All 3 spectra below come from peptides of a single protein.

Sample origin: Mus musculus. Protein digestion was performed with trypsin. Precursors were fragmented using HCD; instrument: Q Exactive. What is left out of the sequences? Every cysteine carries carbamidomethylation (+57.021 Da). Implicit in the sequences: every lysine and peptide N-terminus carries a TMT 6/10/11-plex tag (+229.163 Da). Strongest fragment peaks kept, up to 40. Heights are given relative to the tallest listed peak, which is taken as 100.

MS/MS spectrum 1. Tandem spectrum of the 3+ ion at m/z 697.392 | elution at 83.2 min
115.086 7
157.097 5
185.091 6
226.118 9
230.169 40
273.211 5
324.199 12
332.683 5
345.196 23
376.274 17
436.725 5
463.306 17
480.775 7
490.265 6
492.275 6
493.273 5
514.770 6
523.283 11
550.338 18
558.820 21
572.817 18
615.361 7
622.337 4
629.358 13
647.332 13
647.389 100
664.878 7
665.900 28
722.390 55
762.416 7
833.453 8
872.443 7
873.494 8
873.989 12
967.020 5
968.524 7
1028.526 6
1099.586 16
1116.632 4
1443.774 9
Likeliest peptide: DYRPQVGVIADPSSK
Match confidence: secure, 99%
Ion assignments: internal VG (157.097); internal PS (185.091); internal PQ (226.118); cleaved tag (230.169); y4++ (324.199); b3++ (332.683); b1 (345.196); y1 (376.274); b5-NH3++ (436.725); y2 (463.306); b7-NH3++ (514.770); b7++ (523.283); y3 (550.338); b8++ (572.817); b9++ (629.358); b3-NH3 (647.332); y4 (647.389); b10++ (664.878); b11++ (722.390); y5 (762.416); y6 (833.453); b5-NH3 (872.443); y14++ (873.494); y14++ isotope (873.989); b7-NH3 (1028.526); b11 (1443.774)

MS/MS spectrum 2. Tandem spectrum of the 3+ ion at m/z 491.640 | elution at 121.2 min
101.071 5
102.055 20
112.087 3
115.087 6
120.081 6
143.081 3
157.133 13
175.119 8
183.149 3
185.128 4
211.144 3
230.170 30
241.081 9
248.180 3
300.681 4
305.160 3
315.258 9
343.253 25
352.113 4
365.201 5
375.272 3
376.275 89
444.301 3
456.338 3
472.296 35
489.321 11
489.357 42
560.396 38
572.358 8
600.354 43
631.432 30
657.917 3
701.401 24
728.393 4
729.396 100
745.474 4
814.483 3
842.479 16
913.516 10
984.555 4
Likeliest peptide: IEQELAAIK
Match confidence: secure, 99%
Ion assignments: Q immonium (101.071); E immonium (102.055); internal AA-CO (115.087); internal AA (143.081); internal LA-CO (157.133); internal LA (185.128); cleaved tag (230.170); a1 (315.258); b1 (343.253); y1 (376.275); a2 (444.301); b2 (472.296); y2 (489.357); y3 (560.396); a3 (572.358); b3 (600.354); y4 (631.432); a4 (701.401); b4 (729.396); a5 (814.483); b5 (842.479); b6 (913.516); b7 (984.555)

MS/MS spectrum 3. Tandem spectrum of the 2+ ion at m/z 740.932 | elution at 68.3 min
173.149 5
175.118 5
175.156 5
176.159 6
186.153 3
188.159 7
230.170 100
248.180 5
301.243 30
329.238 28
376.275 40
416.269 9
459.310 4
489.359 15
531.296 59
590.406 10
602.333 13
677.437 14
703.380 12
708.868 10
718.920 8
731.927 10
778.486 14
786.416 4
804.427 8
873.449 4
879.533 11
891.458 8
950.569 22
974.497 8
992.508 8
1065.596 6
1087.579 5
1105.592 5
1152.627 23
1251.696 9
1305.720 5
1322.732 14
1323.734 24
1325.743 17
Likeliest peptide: VSDATTSTLK
Match confidence: secure, 99%
Ion assignments: cleaved tag (230.170); a1 (301.243); b1 (329.238); y1 (376.275); b2 (416.269); y2 (489.359); b3 (531.296); y3 (590.406); b4 (602.333); y4 (677.437); b5 (703.380); precursor-H2O++ (731.927); y5 (778.486); b6-H2O (786.416); b6 (804.427); b7-H2O (873.449); y6 (879.533); b7 (891.458); y7 (950.569); b8-H2O (974.497); b8 (992.508); y8 (1065.596); b9-H2O (1087.579); b9 (1105.592); y9 (1152.627)

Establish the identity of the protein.
Collagen alpha-1(XII) chain (Col12a1, Q60847).